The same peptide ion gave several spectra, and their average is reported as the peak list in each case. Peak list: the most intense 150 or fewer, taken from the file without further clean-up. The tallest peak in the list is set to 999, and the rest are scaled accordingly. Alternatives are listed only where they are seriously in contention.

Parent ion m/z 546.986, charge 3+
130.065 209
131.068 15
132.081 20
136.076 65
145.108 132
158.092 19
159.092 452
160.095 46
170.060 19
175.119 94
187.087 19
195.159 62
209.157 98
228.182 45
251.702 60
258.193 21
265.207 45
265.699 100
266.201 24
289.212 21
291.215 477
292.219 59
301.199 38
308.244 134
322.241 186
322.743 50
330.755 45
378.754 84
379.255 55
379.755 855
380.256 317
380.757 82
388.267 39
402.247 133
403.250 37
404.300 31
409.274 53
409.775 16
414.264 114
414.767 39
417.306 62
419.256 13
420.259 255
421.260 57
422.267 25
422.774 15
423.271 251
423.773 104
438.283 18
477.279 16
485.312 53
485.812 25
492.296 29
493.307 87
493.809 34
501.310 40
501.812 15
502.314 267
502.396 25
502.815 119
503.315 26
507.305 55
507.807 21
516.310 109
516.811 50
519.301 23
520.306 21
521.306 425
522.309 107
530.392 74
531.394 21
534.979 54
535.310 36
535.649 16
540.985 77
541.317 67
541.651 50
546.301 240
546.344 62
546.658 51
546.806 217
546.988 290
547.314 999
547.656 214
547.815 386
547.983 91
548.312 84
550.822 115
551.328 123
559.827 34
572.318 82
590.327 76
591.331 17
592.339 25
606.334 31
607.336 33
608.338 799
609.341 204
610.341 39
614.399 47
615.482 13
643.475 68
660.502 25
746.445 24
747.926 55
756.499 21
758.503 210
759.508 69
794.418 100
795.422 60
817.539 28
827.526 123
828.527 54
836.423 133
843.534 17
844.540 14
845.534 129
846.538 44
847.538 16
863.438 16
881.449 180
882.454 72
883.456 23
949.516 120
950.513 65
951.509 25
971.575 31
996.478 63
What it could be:
#1 (itraq4)-K(itraq4)ILDSWSTEK(itraq4), confident, 99%
Calculated monoisotopic mass: 1637.9354 Da
Matched intensity: 61%
Backbone bonds with an ion: 9 of 9
Order not shown by the fragments: none
Fragment assignments:
379.755 b4^2+
608.338 y4
291.215 y1
159.092 W immonium
521.306 y3
380.256 b4^2+ iso1
546.988 prec^3+
420.259 y2
423.271 b5^2+
758.503 b4
609.341 y4 iso1
322.241 b3^2+
881.449 y6
402.247 y2-H2O
145.108 cleaved tag
845.534 b5
827.526 b5-H2O
551.328 b7-H2O^2+ iso1
550.822 b7-H2O^2+
414.264 b5-H2O^2+
516.310 b6^2+
522.309 y3 iso1
423.773 b5^2+ iso1
794.418 y5
265.699 b2^2+
209.157 b1^2+
380.757 b4^2+ iso2
540.985 prec-H2O^3+
590.327 y4-H2O
530.392 b2
882.454 y6 iso1
759.508 b4 iso1
643.475 b3
541.317 prec-H2O^3+ iso1
996.478 y7
417.306 b1
795.422 y5 iso1
292.219 y1 iso1
421.260 y2 iso1
507.305 b6-H2O^2+
828.527 b5-H2O iso1
322.743 b3^2+ iso1
541.651 prec-H2O^3+ iso2
516.811 b6^2+ iso1
160.095 W immonium iso1
846.538 b5 iso1
610.341 y4 iso2
414.767 b5-H2O^2+ iso1
403.250 y2-H2O iso1
559.827 b7^2+
817.539 a5
502.396 a2
422.267 y2 iso2
266.201 b2^2+ iso1
883.456 y6 iso2
507.807 b6-H2O^2+ iso1
531.394 b2 iso1
591.331 y4-H2O iso1
847.538 b5 iso2
863.438 y6-H2O
615.482 a3

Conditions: Sample origin: Plasmodium falciparum. Tandem mass spectra were obtained by HCD.